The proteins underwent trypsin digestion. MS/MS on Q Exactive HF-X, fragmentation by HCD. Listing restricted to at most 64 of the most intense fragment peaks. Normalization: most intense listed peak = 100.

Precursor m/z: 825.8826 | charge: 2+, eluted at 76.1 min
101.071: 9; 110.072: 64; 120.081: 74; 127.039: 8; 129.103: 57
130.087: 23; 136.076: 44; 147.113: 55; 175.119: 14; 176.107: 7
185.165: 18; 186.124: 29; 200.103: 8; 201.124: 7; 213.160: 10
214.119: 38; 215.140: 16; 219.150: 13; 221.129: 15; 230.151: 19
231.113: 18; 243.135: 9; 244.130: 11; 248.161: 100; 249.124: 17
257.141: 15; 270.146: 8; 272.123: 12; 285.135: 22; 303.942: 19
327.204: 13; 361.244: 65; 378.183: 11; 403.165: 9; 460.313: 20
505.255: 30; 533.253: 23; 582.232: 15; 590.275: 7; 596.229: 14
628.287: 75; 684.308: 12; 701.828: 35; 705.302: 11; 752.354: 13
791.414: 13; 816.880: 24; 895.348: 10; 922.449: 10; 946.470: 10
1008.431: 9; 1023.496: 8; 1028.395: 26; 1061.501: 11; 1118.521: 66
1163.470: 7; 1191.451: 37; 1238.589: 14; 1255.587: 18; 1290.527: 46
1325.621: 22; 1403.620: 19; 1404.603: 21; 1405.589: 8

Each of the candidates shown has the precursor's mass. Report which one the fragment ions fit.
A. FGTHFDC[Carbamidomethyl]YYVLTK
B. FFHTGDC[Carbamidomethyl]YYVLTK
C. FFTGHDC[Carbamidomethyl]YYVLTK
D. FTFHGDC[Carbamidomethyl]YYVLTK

FTFHGDC[Carbamidomethyl]YYVLTK, candidate D. b and y ion matches: 14 for A, 16 for B, 16 for C and 20 for D.

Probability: 99%
Labelled peaks:
| m/z | ion |
|---|---|
| 110.072 | H immonium |
| 120.081 | F immonium |
| 129.103 | y1-H2O |
| 130.087 | y1-NH3 |
| 136.076 | Y immonium |
| 147.113 | y1 |
| 185.165 | VL-CO internal |
| 213.160 | VL internal |
| 215.140 | LT internal |
| 221.129 | a2 |
| 230.151 | y2-H2O |
| 231.113 | b2-H2O |
| 248.161 | y2 |
| 249.124 | b2 |
| 257.141 | FH-CO internal |
| 285.135 | FH internal |
| 361.244 | y3 |
| 378.183 | b3-H2O |
| 460.313 | y4 |
| 505.255 | a4 |
| 533.253 | b4 |
| 590.275 | b5 |
| 596.229 | b9++ |
| 628.287 | y10++ |
| 701.828 | y11++ |
| 705.302 | b6 |
| 752.354 | y12++ |
| 816.880 | precursor-H2O++ |
| 946.470 | y7 |
| 1028.395 | b8 |
| 1061.501 | y8 |
| 1118.521 | y9 |
| 1163.470 | a9 |
| 1191.451 | b9 |
| 1255.587 | y10 |
| 1290.527 | b10 |
| 1403.620 | b11 |